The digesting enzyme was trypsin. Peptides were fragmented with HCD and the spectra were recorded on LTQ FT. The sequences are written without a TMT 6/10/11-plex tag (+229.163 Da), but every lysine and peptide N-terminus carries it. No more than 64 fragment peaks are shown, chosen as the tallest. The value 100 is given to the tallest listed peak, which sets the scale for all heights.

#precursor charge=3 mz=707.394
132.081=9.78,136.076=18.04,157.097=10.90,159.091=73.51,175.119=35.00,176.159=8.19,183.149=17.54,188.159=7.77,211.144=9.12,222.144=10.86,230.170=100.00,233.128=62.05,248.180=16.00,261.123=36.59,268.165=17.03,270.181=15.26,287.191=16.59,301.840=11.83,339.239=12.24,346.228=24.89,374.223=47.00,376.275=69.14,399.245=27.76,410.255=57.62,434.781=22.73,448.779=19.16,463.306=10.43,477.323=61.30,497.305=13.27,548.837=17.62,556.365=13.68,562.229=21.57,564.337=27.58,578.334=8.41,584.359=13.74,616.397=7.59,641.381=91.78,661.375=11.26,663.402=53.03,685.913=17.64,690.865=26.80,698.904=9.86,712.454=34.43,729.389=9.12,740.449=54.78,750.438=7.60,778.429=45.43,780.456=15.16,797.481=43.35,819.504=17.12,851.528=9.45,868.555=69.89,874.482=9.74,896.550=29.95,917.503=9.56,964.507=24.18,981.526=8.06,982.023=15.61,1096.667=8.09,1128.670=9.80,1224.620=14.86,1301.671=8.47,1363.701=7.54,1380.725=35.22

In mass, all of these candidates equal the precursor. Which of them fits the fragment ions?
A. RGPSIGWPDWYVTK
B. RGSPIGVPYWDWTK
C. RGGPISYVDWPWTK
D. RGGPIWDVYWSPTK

Option: B; peptide: RGSPIGVPYWDWTK. Tally of matched b and y ions: 7 for A, 14 for B, 6 for C and 2 for D.

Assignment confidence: confident
Peaks accounted for: imm Y 136.08, imm W 159.09, intact tag 230.17, internal PIG 268.17, internal IGV 270.18, y1 376.28, b6^2 399.25, b7^2 448.78, y2 477.32, b8^2 497.31, internal PYWD 562.23, y3 663.40, y9^2 690.87, b11^2 729.39, y4 778.43, b6-17 780.46, b6 797.48, a7 868.56, b7 896.55, y5 964.51, y7 1224.62, y9 1380.73